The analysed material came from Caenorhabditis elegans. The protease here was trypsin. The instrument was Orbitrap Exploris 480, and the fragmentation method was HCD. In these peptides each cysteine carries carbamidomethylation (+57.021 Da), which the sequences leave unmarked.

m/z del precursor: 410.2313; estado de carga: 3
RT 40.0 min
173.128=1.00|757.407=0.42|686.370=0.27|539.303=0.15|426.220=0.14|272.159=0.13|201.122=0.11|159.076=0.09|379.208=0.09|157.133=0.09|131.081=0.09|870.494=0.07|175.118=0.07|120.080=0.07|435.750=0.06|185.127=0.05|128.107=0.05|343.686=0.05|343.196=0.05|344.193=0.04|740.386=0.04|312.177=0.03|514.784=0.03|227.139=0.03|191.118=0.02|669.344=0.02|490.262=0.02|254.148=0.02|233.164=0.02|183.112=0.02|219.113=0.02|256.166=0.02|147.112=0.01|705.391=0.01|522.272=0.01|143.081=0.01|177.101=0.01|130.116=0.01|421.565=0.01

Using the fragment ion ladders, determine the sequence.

Charge 3+ and m/z 410.2313 put the neutral mass of the precursor at 1227.672 Da.

y series, reading in from the C-terminus, initial value water plus a proton (19.018):
y1 175.118: +156.100 = R
y2 312.177: +137.059 = H
y3 426.220: +114.043 = N
y4 539.303: +113.083 = L/I
y5 686.370: +147.067 = F
y6 757.407: +71.037 = A
y7 870.494: +113.087 = L/I
From the end of the y ladder to the whole peptide (MH+): 358.19 = unidentified residues

Combined: {358.19}LAFLNHR. These steps give only the mass of each gap. I and L are not distinguished.

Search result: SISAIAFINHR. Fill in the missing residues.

358.19: SISA, 358.185 by calculation
Peptide mass: 1227.672 Da (calculated).

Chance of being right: 98%
Peak identities:
- 175.118: y1+
- 312.177: y2+
- 426.220: y3+
- 539.303: y4+
- 686.370: y5+
- 343.686: y5++
- 757.407: y6+
- 379.208: y6++
- 870.494: y7+
- 435.750: y7++
- 514.784: y9++
- 201.122: b2+
- 522.272: y4-NH3+
- 669.344: y5-NH3+
- 740.386: y6-NH3+
- 183.112: b2-H2O+
- 173.128: a2+
- 131.081: int SA-CO
- 157.133: int AI-CO
- 159.076: int SA
- 185.127: int AI
- 191.118: int AF-CO
- 219.113: int AF
- 254.148: int ISA-H2O
- 256.166: int AIA
- 272.159: int ISA
- 343.196: int SAIA
- 120.080: F immonium